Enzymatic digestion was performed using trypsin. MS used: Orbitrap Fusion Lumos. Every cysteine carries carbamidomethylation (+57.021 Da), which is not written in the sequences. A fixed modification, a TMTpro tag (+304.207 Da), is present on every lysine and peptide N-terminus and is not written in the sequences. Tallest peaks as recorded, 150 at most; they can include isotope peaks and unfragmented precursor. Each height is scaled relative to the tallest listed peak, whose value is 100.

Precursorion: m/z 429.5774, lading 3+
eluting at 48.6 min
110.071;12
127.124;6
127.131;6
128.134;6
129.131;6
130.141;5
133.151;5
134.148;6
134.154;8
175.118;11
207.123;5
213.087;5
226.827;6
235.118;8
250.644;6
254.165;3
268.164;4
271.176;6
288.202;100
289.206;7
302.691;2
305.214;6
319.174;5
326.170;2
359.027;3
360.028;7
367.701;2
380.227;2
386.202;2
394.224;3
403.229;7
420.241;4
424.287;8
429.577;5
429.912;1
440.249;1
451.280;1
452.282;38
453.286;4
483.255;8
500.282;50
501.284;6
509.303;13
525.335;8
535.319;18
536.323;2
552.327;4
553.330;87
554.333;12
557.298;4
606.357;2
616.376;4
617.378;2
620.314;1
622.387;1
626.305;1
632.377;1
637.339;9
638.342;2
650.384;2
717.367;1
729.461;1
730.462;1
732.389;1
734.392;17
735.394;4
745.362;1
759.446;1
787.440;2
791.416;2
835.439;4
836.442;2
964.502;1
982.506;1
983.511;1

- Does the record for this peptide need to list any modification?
  No modifications to list.

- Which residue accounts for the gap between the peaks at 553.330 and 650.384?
  Gap of 97.054 observed, consistent with residue mass 97.053 for proline (P).

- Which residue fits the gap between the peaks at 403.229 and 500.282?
  The gap equals 97.053 and corresponds to proline (P), which has a residue mass of 97.053.

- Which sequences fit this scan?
  FTPHPDLR (99%)

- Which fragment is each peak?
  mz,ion
110.07,imm(H)
127.12,reporter
127.13,reporter
128.13,reporter
129.13,reporter
130.14,reporter
133.15,reporter
134.15,reporter
134.15,reporter
175.12,y1
207.12,int PH-CO
213.09,int PD
235.12,int PH
250.64,y4(2+)
271.18,y2-NH3
288.20,y2
289.21,y2 iso1
305.21,tag ion
319.17,y5(2+)
326.17,int PDL
367.70,y6(2+)
386.20,y3-NH3
394.22,b4(2+)
403.23,y3
424.29,a1
429.58,p(3+)
429.91,p(3+) iso1
452.28,b1
453.29,b1 iso1
483.26,y4-NH3
500.28,y4
501.28,y4 iso1
525.34,a2
535.32,b2-H2O
536.32,b2-H2O iso1
553.33,b2
554.33,b2 iso1
620.31,y5-NH3
622.39,a3
632.38,b3-H2O
637.34,y5
638.34,y5 iso1
650.38,b3
717.37,y6-NH3
734.39,y6
735.39,y6 iso1
759.45,a4
787.44,b4
835.44,y7
836.44,y7 iso1

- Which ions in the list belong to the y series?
  y1, y2, y3, y4, y5, y6 and y7.

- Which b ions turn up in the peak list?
  b1, b2, b3 and b4.